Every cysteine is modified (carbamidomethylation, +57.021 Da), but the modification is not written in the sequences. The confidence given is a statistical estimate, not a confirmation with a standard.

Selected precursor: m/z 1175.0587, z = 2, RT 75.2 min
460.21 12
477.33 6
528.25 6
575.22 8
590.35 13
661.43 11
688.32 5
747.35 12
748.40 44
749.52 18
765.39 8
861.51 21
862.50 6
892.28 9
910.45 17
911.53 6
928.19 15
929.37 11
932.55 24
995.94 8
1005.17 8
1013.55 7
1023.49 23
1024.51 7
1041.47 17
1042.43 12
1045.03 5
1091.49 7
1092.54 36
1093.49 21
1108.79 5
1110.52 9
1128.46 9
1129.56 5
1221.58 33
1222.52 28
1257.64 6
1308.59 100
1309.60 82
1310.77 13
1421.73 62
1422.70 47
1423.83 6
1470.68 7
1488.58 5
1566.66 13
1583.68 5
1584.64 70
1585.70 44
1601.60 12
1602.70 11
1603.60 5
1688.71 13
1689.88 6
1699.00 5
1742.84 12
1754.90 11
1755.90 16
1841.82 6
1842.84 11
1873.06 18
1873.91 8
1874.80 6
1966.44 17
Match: DGYTASGLYISECALSALQMAK
Assignment confidence: 0.99
Elemental formula: C101H161N25O35S2; Explained intensity: 82%; Cleavages seen: 13 of 21; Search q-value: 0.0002
Identified fragments: 460.21 y4-NH3 | 477.33 y4 | 590.35 y5 | 661.43 y6 | 747.35 b8-H2O | 748.40 y7 | 749.52 y7 13C | 765.39 b8 | 861.51 y8 | 862.50 y8 13C | 910.45 b9-H2O | 911.53 b9-H2O 13C | 932.55 y9 | 1013.55 a10 | 1023.49 b10-H2O | 1024.51 b10-H2O 13C | 1041.47 b10 | 1042.43 b10 13C | 1092.54 y10 | 1093.49 y10 13C | 1110.52 b11-H2O | 1128.46 b11 | 1129.56 b11 13C | 1221.58 y11 | 1222.52 y11 13C | 1257.64 b12 | 1308.59 y12 | 1309.60 y12 13C | 1421.73 y13 | 1422.70 y13 13C | 1470.68 b14-H2O | 1488.58 b14 | 1566.66 y14-H2O | 1583.68 b15-H2O | 1584.64 y14 | 1585.70 y14 13C | 1601.60 b15 | 1602.70 b15 13C | 1688.71 b16 | 1689.88 b16 13C | 1754.90 y16 | 1841.82 y17

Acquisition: Source organism: Trypanosoma cruzi Dm28c. Recorded for this sample: strain: Dm28c; genotype: wild type. Proteins were digested with trypsin. Spectrometer: LTQ Orbitrap XL ETD. Fragment m/z values are accurate only to about 0.5.